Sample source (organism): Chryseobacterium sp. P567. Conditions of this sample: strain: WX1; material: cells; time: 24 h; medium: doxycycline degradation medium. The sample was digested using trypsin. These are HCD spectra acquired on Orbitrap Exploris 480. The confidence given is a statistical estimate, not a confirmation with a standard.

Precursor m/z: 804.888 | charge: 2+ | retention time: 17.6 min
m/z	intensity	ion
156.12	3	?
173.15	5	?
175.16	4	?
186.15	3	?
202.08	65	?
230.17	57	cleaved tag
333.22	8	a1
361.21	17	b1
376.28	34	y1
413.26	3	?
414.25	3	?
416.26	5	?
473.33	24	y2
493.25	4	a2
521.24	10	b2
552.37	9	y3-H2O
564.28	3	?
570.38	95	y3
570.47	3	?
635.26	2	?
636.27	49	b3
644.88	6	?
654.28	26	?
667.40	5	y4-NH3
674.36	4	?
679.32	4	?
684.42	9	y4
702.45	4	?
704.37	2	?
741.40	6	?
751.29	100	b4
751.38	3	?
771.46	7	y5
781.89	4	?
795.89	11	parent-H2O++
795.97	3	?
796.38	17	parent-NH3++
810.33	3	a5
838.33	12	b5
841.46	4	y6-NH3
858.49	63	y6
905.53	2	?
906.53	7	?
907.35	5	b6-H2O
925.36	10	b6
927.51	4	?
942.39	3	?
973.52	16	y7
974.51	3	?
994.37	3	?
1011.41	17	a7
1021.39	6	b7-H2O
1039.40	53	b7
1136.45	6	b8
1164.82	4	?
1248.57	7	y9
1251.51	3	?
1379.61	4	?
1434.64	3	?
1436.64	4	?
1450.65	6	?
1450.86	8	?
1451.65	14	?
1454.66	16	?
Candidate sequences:
1. (tmt)-MC(cam)DN(deam)SSNPPK(tmt) 0.99
Calculated mass: 1607.7689 Da; Intensity explained: 73%; Bonds covered: 9 of 9; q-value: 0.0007; Order taken from the database: none